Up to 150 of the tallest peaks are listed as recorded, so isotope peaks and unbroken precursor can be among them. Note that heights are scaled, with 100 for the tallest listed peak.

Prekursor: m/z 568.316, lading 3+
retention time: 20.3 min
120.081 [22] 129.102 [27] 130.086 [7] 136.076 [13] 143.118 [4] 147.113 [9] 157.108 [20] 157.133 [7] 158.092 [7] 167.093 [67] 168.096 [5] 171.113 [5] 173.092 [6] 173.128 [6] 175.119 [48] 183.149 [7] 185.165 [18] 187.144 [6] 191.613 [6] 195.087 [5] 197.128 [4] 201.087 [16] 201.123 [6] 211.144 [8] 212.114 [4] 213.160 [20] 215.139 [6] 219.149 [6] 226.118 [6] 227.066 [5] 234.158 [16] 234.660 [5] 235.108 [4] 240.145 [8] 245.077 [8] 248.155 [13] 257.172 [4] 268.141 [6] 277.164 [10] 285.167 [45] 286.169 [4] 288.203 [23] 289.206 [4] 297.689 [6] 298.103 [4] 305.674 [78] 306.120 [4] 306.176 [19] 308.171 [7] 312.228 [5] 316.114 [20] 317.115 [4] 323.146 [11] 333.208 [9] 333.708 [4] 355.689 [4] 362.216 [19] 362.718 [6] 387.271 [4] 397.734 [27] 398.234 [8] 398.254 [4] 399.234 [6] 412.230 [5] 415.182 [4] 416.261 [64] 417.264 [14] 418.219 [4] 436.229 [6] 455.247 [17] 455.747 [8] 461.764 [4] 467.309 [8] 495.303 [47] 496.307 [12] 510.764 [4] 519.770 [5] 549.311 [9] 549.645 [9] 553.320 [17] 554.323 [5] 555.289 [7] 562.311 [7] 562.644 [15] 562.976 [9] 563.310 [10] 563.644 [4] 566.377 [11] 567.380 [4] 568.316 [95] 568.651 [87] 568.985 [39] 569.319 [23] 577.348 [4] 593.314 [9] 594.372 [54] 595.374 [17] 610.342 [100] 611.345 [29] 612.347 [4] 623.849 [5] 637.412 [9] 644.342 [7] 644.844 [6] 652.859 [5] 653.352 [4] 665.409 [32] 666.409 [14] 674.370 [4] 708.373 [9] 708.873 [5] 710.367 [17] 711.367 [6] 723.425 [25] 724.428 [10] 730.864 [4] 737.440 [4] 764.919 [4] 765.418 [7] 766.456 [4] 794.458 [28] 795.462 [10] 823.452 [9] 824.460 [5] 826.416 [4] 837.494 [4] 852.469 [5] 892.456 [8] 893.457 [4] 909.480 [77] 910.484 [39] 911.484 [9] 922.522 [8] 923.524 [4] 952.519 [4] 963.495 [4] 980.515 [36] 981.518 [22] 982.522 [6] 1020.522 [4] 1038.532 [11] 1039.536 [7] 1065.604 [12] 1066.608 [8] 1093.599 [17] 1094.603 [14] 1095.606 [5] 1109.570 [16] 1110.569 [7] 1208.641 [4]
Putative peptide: RQPLVAEDAIH(cam)QIR
Match probability: 90%
Mods: carbamidomethylation on H11
Intensity explained: 79%
Cleavages seen: 12 of 13
Protein match: Phospho-2-dehydro-3-deoxyheptonate aldolase (aroF, B6EGC3)
Position in protein: 278-291
Observed mass: 1701.926 Da
Order not shown by the fragments: R1-Q2
Ion assignments:
ion	m/z
y1 +R	175.119
y2 +I	288.203
y3 +Q	416.261
y4 +H(cam)	610.342
y4^2	305.674
y5 +I	723.425
y5^2	362.216
y8 +EDA	1038.532
y8^2	519.770
y9 +A	1109.570
y9^2	555.289
y10 +V	1208.641
b2 +RQ	285.167
b3^2 +P	191.613
b4 +L	495.303
b4^2	248.155
b5 +V	594.372
b5^2	297.689
b6 +A	665.409
b6^2	333.208
b7 +E	794.458
b8 +D	909.480
b8^2	455.247
b9 +A	980.515
b10 +I	1093.599
b11^2 +H(cam)	644.342
b12^2 +Q	708.373
b13^2 +I	764.919
y1-H2O	157.108
y1-NH3	158.092
y3-H2O	398.254
y4-NH3	593.314
y8-H2O	1020.522
y8-H2O^2	510.764
b2-NH3	268.141
b5-NH3	577.348
b8-NH3	892.456
b9-NH3	963.495
a2	257.172
a4	467.309
a5	566.377
a6	637.412
a7	766.456
a9	952.519
a10	1065.604
p-H2O^3	562.311
p-NH3^3	562.644
p^3	568.316
internal VA-CO	143.118
internal VA	171.113
internal AE-CO	173.092
internal PL-CO	183.149
internal LV-CO	185.165
internal AE	201.087
internal PL	211.144
internal LV	213.160
internal QP	226.118
internal ED-H2O	227.066
internal ED	245.077
internal AED-H2O	298.103
internal IH(cam)	308.171
internal AED	316.114
internal H(cam)Q	323.146
internal VAED	415.182
internal IH(cam)Q	436.229
internal IH(cam)QI	549.311
b2+i	286.169
y2+i	289.206
y4^2+i	306.176
internal AED+i	317.115
b6^2+i	333.708
y5^2+i	362.718
y3+i	417.264
b8^2+i	455.747
b4+i	496.307
p-NH3^3+i	562.976
p-NH3^3+2i	563.310
p-NH3^3+3i	563.644
a5+i	567.380
p^3+i	568.651
p^3+2i	568.985
p^3+3i	569.319
b5+i	595.374
y4+i	611.345
y4+2i	612.347
b11^2+i	644.844
b6+i	666.409
b12^2+i	708.873
y5+i	724.428
b7+i	795.462
b8-NH3+i	893.457
b8+i	910.484
b8+2i	911.484
b9+i	981.518
b9+2i	982.522
y8+i	1039.536
a10+i	1066.608
b10+i	1094.603
b10+2i	1095.606
y9+i	1110.569

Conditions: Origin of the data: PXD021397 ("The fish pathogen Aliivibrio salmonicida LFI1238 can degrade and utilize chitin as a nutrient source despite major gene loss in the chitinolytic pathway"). The biological source of the sample is Aliivibrio salmonicida LFI1238. The sample: strain: LFI1238; medium: minimal medium with 1% beta-chitin as sole carbon source; time: mid-exponential phase. Digestion protease: trypsin. Fragmentation: HCD; instrument: Q Exactive.